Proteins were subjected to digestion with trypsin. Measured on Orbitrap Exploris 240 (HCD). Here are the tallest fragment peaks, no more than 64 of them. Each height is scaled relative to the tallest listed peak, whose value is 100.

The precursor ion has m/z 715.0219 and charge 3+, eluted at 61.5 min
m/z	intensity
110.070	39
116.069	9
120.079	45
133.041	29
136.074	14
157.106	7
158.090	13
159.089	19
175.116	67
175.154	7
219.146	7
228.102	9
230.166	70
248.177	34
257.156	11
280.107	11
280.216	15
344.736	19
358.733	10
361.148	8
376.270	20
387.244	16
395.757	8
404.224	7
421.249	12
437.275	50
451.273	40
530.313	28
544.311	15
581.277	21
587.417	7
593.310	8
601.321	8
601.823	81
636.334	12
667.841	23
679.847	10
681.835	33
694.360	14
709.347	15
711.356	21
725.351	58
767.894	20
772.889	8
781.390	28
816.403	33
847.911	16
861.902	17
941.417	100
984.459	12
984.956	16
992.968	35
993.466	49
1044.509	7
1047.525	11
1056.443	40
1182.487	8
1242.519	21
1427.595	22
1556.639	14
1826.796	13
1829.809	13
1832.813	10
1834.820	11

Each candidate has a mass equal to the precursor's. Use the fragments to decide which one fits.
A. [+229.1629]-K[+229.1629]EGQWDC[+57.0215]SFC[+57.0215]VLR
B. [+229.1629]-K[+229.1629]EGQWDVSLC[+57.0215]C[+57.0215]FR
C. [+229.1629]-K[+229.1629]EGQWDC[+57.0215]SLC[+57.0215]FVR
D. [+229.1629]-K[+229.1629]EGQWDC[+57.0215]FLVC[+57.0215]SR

C fits best.

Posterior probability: 99%
Fragment matches: {"imm. F": 120.08, "imm. C(cam)": 133.04, "y1-H2O": 157.11, "y1-NH3": 158.09, "imm. W": 159.09, "y1": 175.12, "whole tag": 230.17, "y2-NH3": 257.16, "b2++": 358.73, "int. C[+57.0215]SL": 361.15, "b3++": 387.24, "y3-NH3": 404.22, "y3": 421.25, "b4++": 451.27, "b5++": 544.31, "y4": 581.28, "b1": 587.42, "b6-NH3++": 593.31, "b6++": 601.82, "b7++": 681.84, "y5": 694.36, "p-NH3+++": 709.35, "b8++": 725.35, "b9-H2O++": 772.89, "y6": 781.39, "b10++": 861.90, "y7": 941.42, "y8": 1056.44, "y9": 1242.52, "y11": 1427.60, "y12": 1556.64}